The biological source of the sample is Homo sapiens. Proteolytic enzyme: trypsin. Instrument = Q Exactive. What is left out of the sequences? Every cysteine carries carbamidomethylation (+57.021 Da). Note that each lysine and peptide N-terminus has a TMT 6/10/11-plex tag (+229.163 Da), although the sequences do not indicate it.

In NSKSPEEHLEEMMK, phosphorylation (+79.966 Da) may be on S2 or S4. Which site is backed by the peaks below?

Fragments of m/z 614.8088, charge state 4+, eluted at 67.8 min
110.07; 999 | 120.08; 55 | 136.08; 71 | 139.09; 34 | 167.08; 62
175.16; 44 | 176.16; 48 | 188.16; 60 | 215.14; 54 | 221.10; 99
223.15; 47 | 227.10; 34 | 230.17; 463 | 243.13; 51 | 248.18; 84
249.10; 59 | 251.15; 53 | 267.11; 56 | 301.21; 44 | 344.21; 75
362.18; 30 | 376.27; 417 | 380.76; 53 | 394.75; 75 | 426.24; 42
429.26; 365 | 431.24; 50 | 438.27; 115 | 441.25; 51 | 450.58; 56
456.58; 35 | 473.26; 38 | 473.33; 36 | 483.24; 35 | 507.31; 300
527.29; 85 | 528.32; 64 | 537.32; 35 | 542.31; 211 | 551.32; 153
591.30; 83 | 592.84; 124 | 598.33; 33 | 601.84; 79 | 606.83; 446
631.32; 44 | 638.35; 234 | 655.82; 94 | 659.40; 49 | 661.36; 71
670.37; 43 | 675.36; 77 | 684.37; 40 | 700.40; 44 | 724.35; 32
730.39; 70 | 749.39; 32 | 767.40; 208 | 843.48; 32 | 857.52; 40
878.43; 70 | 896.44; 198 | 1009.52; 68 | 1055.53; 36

The site of modification is S4; the peptide is NSKS(ph)PEEHLEEMMK. Supporting ion data: b3^2 at 394.75 and b2 at 431.24. Fit: S4, not S2.

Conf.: 99%
Assignments:
- y1, 376.27
- y2, 507.31
- y3, 638.35
- y4, 767.40
- y5, 896.44
- y6, 1009.52
- b1, 344.21
- b2, 431.24
- b3^2, 394.75
- b6^2, 591.30
- b7^2, 655.82
- b8^2, 724.35
- b8^3, 483.24
- y4-H2O, 749.39
- y5-H2O, 878.43
- b4-H3PO4, 857.52
- b4-H3PO4^2, 429.26
- b6-H3PO4^2, 542.31
- b7-H3PO4^2, 606.83
- b8-H3PO4^2, 675.36
- internal-LE-CO, 215.14
- internal-HL-CO, 223.15
- internal-PE, 227.10
- internal-LE, 243.13
- internal-EH-H2O, 249.10
- internal-HL, 251.15
- internal-EH, 267.11
- imm H, 110.07
- cleaved tag, 230.17